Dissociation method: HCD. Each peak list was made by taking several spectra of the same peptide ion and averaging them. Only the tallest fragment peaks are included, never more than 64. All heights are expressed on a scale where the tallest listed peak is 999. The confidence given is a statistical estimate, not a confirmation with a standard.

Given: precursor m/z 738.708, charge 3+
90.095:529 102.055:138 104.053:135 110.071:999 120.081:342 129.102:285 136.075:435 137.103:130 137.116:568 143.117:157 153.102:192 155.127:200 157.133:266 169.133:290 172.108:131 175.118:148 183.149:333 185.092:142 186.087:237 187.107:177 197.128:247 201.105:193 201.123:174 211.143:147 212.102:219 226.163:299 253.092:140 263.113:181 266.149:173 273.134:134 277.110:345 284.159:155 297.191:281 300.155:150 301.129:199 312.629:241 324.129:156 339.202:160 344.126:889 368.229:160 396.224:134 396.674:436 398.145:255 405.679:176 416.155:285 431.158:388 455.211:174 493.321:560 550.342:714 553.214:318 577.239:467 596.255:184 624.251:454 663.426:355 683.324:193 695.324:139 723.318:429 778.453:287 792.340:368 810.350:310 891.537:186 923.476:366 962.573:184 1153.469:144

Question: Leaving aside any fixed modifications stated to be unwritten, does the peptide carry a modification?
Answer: Yes - a heavy SILAC label on K21.

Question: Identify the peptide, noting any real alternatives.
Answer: HYDHAVSPMDVALDIGPGLAK[Label:13C(6)15N(2)]
P(correct): 99%
Other candidates: n/a

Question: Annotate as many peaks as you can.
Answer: 155.127 y1 | 226.163 y2 | 493.321 y5 | 550.342 y6 | 663.426 y7 | 778.453 y8 | 891.537 y9 | 962.573 y10 | 301.129 b2 | 416.155 b3 | 553.214 b4 | 277.110 b4(2+) | 624.251 b5 | 312.629 b5(2+) | 723.318 b6 | 810.350 b7 | 405.679 b7(2+) | 1153.469 b10 | 577.239 b10(2+) | 137.116 y1-18 | 398.145 b3-18 | 792.340 b7-18 | 396.674 b7-18(2+) | 273.134 a2 | 596.255 a5 | 695.324 a6 | 185.092 internal SP | 187.107 internal VS | 212.102 internal GPG | 253.092 internal DH | 266.149 internal VSP-18 | 284.159 internal VSP | 300.155 internal ALD | 324.129 internal DHA | 339.202 internal PGLA | 344.126 internal PMD | 431.158 internal SPMD | 104.053 immonium M | 110.071 immonium H | 136.075 immonium Y

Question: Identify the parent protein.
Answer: Threonine--tRNA ligase (thrS, P0A8M3), residues 13 to 33.

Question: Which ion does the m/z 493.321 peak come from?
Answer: Identity of m/z 493.321: y5 - the last 5 residues (PGLAK), charge 1+.